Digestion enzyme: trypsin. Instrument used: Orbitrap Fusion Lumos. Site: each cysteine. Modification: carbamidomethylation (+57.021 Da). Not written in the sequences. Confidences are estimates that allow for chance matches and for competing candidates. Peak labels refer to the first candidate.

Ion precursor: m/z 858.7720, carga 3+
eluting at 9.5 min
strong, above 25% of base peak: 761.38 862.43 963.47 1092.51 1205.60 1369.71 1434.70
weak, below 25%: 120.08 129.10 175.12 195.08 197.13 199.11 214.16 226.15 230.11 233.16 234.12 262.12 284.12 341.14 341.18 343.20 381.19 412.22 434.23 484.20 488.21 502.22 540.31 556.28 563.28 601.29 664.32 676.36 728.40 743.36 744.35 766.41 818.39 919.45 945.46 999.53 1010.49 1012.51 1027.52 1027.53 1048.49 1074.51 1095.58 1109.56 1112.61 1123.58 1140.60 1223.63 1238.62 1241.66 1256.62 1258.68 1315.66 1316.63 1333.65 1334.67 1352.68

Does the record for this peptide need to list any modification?
No.

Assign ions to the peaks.
ion	m/z
immonium F	120.08
y1	175.12
internal TP	199.11
b2	226.15
internal TQ	230.11
internal NF-CO	234.12
internal NF	262.12
internal PDA	284.12
b3	341.18
internal ITQ	343.20
y7++	381.19
b4	412.22
y4	434.23
internal PENF	488.21
b5	540.31
y5	563.28
internal PENFI	601.29
y6	664.32
b12-H2O++	676.36
y7-H2O	743.36
y7-NH3	744.35
y7	761.38
b7	766.41
y8	862.43
y9-H2O	945.46
y9	963.47
a9	999.53
b9-NH3	1010.49
b9	1027.52
y10-H2O	1074.51
y10	1092.51
a10	1112.61
b10-NH3	1123.58
b10	1140.60
y11	1205.60
b11-H2O	1223.63
b11	1241.66
y12-H2O	1315.66
y12-NH3	1316.63
y12	1333.65
b12-NH3	1352.68
b12	1369.71
y13	1434.70

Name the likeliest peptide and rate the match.
1) KPDAKPENFITQIETTPTETASR | confident, 99%